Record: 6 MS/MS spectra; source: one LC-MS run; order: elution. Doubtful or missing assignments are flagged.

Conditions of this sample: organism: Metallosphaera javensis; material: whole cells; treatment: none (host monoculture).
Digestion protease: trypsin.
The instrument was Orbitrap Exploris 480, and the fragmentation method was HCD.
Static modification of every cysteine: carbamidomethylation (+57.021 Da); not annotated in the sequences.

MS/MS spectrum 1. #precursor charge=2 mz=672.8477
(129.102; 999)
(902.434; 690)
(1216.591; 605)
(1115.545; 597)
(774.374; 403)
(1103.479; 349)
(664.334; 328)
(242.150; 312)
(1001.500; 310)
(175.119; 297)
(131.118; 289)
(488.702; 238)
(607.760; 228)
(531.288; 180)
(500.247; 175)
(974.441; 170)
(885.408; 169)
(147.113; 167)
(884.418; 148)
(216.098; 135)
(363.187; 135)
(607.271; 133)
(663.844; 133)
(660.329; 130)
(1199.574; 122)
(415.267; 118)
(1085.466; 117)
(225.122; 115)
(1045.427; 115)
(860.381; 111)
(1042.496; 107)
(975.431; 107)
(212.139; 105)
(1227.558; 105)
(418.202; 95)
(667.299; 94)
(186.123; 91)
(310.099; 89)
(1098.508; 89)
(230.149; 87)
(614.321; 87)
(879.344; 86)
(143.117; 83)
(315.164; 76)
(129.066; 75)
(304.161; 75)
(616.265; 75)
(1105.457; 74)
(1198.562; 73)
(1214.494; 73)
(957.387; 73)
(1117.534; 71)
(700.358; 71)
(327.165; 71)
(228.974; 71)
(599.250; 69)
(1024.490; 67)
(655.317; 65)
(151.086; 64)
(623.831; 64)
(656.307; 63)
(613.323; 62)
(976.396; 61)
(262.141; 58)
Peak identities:
- y1, 175.119
- y9, 1115.545
- y10, 1216.591
- b2, 230.149
- b4, 415.267
- b8, 974.441
- y9-NH3, 1098.508
- y10-NH3, 1199.574
- b2-H2O, 212.139
- p-H2O++, 663.844
- p-NH3++, 664.334
Best candidate: KTKGWEDEVPR (prob. 0.70)
Neutral mass: 1343.681 Da

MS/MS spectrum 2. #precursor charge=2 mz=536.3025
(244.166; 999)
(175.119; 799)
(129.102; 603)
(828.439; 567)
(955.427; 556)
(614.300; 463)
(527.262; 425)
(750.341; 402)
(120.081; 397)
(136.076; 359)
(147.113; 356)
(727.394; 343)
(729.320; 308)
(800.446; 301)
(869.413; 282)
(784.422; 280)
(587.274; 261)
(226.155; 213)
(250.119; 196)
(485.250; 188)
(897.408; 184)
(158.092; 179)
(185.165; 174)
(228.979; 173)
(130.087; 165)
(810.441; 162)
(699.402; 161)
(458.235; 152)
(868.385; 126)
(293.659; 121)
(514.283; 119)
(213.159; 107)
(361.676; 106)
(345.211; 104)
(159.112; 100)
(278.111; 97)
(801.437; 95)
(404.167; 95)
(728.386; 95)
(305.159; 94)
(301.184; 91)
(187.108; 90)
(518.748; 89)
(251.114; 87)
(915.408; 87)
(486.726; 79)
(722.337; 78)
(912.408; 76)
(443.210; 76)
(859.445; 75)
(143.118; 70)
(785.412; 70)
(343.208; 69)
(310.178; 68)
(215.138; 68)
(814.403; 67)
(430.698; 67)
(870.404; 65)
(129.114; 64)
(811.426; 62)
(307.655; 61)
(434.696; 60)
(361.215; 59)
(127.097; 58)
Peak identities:
- y1, 147.113
- y2, 244.166
- y3, 345.211
- b3, 404.167
- b4++, 251.114
- b5, 614.300
- b5++, 307.655
- b6, 727.394
- b7, 828.439
- y1-H2O, 129.102
- y1-NH3, 130.087
- y2-H2O, 226.155
- b7-H2O, 810.441
- b7-NH3, 811.426
- a1, 129.114
Best candidate: RSCPLLTPK (prob. 0.85)
Theoretical neutral mass: 1070.5907 Da | Error: -0.2 ppm | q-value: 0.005 | Neutral mass: 1070.590 Da | Order not shown by the fragments: R1-C3

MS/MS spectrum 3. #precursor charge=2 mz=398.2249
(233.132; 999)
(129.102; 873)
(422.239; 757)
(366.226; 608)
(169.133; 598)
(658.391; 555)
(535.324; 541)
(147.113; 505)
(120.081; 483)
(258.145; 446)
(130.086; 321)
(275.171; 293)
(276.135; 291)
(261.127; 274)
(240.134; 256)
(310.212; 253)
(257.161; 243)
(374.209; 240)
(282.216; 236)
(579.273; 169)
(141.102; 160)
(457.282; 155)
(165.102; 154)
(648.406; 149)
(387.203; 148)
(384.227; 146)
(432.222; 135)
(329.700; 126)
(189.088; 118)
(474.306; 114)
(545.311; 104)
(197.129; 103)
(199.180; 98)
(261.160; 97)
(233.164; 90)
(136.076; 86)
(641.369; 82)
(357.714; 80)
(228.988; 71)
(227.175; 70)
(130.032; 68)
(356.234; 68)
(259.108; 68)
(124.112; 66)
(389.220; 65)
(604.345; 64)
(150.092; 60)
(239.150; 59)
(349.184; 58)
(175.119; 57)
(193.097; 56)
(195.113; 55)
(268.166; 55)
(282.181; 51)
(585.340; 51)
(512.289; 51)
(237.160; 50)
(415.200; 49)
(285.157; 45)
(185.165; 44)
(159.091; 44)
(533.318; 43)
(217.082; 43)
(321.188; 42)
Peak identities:
- y1, 147.113
- y5, 535.324
- y5++, 268.166
- y6, 648.406
- b2, 261.127
- y1-H2O, 129.102
- y1-NH3, 130.086
- b2-CH4SO, 197.129
- b6-CH4SO, 585.340
- a2, 233.132
- p-CH4SO++, 366.226
- p-H2O++, 389.220
- int FAG, 276.135
- imm(F), 120.081
Best candidate: M(+15.99)IFAGIK (prob. 0.30)
Neutral mass: 794.435 Da

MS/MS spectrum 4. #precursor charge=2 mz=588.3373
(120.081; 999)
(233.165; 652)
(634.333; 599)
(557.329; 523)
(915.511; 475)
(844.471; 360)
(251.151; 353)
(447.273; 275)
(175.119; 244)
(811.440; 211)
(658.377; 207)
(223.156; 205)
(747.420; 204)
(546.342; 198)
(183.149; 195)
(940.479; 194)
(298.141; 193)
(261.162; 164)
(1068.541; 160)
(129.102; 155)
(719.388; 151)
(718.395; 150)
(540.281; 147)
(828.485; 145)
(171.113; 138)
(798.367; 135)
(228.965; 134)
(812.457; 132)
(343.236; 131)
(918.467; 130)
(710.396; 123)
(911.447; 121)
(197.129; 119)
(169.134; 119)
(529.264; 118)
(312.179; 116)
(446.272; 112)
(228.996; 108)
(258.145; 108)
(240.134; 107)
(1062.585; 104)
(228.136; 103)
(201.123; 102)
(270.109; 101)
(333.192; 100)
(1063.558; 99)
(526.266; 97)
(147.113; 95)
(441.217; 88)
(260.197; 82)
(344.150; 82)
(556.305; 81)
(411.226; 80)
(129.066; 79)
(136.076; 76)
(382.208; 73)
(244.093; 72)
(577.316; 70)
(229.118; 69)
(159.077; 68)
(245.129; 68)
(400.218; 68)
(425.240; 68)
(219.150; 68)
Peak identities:
- y1, 175.119
- y2, 312.179
- y6, 844.471
- y7, 915.511
- y8, 1062.585
- b2, 261.162
- a2, 233.165
- imm(F), 120.081
- imm(Y), 136.076
Best candidate: IFAKYQLHR (prob. 0.65)
Neutral mass: 1174.660 Da
Apparently also in the isolation window: HLPVVEDQPLGMISAR, 3+, precursor 587.98. Ions: b2 251.151, y4 446.272, b4 447.273, b5 546.342, y5 577.316, y6 634.333, y7 747.420, b8 918.467

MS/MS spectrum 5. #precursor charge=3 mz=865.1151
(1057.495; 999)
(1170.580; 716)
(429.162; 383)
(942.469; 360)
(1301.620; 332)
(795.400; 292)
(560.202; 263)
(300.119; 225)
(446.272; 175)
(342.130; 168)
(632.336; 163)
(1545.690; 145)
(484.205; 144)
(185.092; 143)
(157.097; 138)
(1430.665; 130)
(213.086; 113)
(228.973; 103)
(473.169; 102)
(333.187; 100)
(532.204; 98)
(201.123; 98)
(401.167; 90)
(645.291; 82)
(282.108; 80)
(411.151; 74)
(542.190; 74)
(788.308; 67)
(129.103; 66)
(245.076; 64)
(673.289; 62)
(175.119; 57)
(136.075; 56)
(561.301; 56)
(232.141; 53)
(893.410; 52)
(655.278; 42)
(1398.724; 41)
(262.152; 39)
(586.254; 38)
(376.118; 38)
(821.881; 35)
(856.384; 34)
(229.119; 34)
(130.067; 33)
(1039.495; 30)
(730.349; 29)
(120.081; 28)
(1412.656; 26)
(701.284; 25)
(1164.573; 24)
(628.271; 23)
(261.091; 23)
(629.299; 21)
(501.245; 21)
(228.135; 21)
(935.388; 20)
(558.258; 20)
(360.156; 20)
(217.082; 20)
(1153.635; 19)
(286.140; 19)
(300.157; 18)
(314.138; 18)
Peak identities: -
Best candidate: no reliable match
Neutral mass: 2592.323 Da

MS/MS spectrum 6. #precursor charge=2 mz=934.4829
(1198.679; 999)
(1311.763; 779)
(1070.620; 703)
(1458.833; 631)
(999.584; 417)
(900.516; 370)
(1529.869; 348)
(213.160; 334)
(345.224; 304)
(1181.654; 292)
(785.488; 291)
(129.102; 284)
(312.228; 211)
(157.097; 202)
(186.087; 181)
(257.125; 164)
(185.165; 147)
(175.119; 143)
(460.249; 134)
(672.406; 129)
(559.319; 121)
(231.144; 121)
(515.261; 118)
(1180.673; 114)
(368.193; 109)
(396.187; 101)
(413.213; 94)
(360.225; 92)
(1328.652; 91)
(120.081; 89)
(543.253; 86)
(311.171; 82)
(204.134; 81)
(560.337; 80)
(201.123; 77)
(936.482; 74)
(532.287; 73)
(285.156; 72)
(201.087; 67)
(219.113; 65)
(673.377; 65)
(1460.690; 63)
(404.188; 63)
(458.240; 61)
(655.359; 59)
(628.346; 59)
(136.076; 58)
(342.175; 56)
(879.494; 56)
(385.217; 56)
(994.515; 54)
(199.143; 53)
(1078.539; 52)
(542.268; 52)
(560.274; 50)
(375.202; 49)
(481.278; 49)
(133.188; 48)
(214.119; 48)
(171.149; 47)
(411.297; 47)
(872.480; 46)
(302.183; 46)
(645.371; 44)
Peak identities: -
Best candidate: no peptide assigned
Neutral mass: 1866.951 Da